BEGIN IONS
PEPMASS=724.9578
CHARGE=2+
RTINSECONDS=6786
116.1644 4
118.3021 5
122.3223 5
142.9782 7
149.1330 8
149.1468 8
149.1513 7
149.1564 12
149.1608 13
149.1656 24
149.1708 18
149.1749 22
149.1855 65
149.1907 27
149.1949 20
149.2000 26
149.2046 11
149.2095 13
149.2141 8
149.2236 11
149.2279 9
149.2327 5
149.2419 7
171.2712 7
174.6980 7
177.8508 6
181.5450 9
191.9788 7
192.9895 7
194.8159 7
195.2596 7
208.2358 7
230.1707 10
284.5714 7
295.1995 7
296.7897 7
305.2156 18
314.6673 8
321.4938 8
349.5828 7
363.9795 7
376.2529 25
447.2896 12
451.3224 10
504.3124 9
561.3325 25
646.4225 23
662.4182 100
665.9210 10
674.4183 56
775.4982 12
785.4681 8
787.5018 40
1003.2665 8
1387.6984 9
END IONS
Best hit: (tmtpro)-AAGGLLPGGK(tmtpro)
Estimated confidence: high, 99%
Calculated mass: 1447.9008 Da; Mass error: +0.2 ppm; Matched intensity: 40%; From protein: Striatin-interacting protein 1 (Strip1, Q8C079); Position in protein: 38-47; Protein's organism: Mus musculus; Measured neutral mass: 1447.901 Da
Peak assignments: whole tag at 305.22 | b1 at 376.25 | b2 at 447.29 | y1 at 451.32 | b3 at 504.31 | b4 at 561.33 | a5 at 646.42 | y4 at 662.42 | b5 at 674.42 | y5 at 775.50 | b6 at 787.50

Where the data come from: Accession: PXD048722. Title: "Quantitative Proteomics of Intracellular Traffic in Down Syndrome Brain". The sample was taken from Mus musculus. Sample details: strain: Ts65Dn x B6C3F1 offspring; material: cerebral cortex synaptic fraction; extract: Triton-insoluble synaptic fraction. Peptides were produced with trypsin as the protease. The instrument used was Orbitrap Fusion.